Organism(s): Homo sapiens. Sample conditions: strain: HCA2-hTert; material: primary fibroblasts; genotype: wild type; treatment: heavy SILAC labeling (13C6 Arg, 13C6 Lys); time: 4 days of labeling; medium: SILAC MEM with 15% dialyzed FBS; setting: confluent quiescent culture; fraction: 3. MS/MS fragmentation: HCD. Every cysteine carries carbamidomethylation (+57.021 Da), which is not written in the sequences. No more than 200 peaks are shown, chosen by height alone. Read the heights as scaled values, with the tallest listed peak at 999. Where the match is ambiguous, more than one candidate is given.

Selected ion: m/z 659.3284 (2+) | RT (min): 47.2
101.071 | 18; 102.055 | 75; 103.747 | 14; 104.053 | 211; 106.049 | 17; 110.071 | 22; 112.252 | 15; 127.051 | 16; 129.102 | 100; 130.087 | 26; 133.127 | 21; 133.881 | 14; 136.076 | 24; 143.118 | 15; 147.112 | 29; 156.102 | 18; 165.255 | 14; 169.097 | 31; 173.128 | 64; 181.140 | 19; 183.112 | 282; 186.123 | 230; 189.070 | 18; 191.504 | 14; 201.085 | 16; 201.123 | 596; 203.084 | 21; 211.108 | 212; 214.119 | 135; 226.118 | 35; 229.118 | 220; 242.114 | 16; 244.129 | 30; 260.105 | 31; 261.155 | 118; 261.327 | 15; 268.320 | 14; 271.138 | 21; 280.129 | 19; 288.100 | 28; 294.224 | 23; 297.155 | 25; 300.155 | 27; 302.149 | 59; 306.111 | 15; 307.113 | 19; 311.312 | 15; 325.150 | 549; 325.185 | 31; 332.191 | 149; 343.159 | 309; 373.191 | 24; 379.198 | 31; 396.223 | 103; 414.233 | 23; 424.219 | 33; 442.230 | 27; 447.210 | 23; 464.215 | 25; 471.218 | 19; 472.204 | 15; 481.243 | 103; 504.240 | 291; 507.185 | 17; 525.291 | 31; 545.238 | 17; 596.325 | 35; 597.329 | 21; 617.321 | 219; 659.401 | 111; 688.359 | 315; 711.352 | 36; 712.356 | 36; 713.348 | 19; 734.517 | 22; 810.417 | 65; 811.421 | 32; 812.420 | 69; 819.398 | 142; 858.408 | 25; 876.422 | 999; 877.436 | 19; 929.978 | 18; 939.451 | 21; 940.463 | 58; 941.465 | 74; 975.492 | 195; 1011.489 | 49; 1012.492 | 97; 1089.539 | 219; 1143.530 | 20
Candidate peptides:
* EVNVGMALGDANK (99%)
Modified residues: none
Molecular formula: C54H92N16O20S
Calculated mass: 1316.6395 Da
Intensity explained: 73%
Backbone bonds with an ion: 10 of 12
Organism: Homo sapiens
Assigned peaks: 147.112 [y1], 261.155 [y2], 332.191 [y3], 504.240 [y5], 617.321 [y6], 688.359 [y7], 819.398 [y8], 876.422 [y9], 975.492 [y10], 1089.539 [y11], 229.118 [b2], 343.159 [b3], 442.230 [b4], 129.102 [y1-H2O], 130.087 [y1-NH3], 244.129 [y2-NH3], 858.408 [y9-H2O], 211.108 [b2-H2O], 325.150 [b3-H2O], 424.219 [b4-H2O], 481.243 [b5-H2O], 102.055 [a1], 201.123 [a2], 414.233 [a4], 186.123 [int(VN-CO)], 189.070 [int(GM)], 203.084 [int(MA)], 214.119 [int(VN)], 260.105 [int(GMA)], 271.138 [int(NVG)], 373.191 [int(GMAL)], 104.053 [immonium M]